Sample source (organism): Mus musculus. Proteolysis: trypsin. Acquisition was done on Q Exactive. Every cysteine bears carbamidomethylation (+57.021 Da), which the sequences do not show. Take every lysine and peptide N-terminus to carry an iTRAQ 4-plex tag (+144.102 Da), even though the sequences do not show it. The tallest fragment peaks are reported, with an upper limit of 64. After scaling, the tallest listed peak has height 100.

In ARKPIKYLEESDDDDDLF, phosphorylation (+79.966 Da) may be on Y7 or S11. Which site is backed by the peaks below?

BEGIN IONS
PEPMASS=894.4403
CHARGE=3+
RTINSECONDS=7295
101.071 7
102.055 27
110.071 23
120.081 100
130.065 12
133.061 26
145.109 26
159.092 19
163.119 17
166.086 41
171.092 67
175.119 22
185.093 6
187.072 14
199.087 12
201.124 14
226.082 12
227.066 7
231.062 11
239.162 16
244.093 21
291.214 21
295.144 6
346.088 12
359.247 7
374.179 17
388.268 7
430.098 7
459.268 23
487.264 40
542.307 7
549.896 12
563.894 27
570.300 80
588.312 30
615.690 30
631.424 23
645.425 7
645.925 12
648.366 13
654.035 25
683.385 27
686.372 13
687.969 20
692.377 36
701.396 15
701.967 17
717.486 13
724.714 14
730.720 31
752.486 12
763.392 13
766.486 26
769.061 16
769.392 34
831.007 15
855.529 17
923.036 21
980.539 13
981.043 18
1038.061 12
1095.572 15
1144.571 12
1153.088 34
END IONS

With the modification at S11, the peptide reads ARKPIKYLEES[Phospho]DDDDDLF. The modification must be on S11, not on Y7, to fit b(8)(2+) at 701.967, b(9)(2+) at 766.486 and b(10)(2+) at 831.007.

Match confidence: 99%
What each peak is: 166.09 y(1) | 563.89 b(6)(2+) | 645.43 b(7)(2+) | 701.97 b(8)(2+) | 766.49 b(9)(2+) | 831.01 b(10)(2+) | 1144.57 b(15)(2+) | 923.04 b(12)-98(2+) | 980.54 b(13)-98(2+) | 1038.06 b(14)-98(2+) | 1095.57 b(15)-98(2+) | 1153.09 b(16)-98(2+) | 346.09 DDD internal | 102.06 immonium E | 120.08 immonium F | 145.11 cleaved tag | 981.04 b(13)-98(2+) M+1